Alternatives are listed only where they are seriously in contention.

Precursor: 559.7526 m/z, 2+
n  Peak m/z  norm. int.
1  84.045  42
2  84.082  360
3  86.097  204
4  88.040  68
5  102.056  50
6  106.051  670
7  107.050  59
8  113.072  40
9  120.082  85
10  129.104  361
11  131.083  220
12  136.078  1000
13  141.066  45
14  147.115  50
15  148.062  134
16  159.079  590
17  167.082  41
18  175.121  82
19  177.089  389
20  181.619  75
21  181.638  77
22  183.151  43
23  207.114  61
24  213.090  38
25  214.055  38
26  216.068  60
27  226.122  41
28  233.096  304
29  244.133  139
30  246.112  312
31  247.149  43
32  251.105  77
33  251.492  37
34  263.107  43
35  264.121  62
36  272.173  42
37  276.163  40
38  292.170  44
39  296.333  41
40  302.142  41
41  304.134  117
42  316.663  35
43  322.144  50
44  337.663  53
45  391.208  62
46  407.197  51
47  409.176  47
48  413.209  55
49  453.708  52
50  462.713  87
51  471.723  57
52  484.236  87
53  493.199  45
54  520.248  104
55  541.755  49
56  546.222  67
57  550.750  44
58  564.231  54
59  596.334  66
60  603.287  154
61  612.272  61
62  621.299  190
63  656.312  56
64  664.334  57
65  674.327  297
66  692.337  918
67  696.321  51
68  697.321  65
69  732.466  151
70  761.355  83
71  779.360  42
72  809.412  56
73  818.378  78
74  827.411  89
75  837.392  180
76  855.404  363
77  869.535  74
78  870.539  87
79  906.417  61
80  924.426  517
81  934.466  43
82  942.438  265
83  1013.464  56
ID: KDFETAYSAS - 0.99
Mods: none
Formula: C49H71N11O19
Precursor mass error: -1.9 ppm
Explained intensity: 70%
Bonds covered: 8 of 9
Species: Arabidopsis thaliana
Order not fixed by the main ion series: K1-D2
Peak identities:
  84.045 immonium E-H2O
  84.082 immonium K-NH3
  88.040 y1-H2O
  102.056 immonium E
  106.051 y1
  120.082 immonium F
  136.078 immonium Y
  159.079 y2-H2O
  177.089 y2
  226.122 b2-H2O
  233.096 YS-H2O internal
  244.133 b2
  246.112 y3-H2O
  251.105 YS internal
  263.107 DF internal
  264.121 y3
  302.142 ETA internal
  304.134 AYS-H2O internal
  322.144 AYS internal
  337.663 b6-H2O^2
  391.208 b3
  409.176 y4-H2O
  462.713 b8-H2O^2
  471.723 b8^2
  493.199 DFET internal
  520.248 b4
  550.750 precursor-H2O^2
  603.287 b5-H2O
  621.299 b5
  674.327 b6-H2O
  692.337 b6
  827.411 a7
  837.392 b7-H2O
  855.404 b7
  924.426 b8-H2O
  942.438 b8
  1013.464 b9

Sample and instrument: Sample species: Arabidopsis thaliana. Sample conditions: genotype: DCS2 overexpression (YFP tag); treatment: immunoprecipitation bait DCS2 (YFP tag). Protein digestion was performed with trypsin. Instrument used: Orbitrap Fusion. Fragmentation used: HCD.